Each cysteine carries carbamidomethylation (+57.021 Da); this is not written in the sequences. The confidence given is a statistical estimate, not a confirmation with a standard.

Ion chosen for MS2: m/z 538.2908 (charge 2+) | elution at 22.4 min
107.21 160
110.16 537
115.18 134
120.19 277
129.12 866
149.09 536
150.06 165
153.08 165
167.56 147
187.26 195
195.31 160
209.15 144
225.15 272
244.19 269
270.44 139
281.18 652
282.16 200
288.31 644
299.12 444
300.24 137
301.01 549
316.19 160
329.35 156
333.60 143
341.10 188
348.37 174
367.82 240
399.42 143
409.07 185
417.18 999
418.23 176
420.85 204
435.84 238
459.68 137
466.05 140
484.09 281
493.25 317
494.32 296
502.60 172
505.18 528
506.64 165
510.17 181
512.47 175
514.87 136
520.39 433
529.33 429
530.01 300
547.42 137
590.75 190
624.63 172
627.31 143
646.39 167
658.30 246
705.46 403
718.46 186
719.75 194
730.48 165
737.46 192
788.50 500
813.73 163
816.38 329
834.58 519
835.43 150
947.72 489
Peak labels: y2 +LR 288.31 | y5 +GSD 547.42 | y7 +SA 705.46 | y8 +E 834.58 | y9 +L 947.72 | b8 788.50 | b5-NH3 512.47 | y8 isotope 835.43
Hits:
1) KLESAGSDLR [confident]
Chemical formula: C44H78N14O17
Calculated mass: 1074.5669 Da
Explained intensity: 17%
Bonds covered: 5 of 9
Taxon: Deinococcus radiodurans
Observed mass: 1074.567 Da

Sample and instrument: Digestion of the proteins employed trypsin. The fragments were produced by HCD. Expect fragment mass errors of up to 0.5 m/z.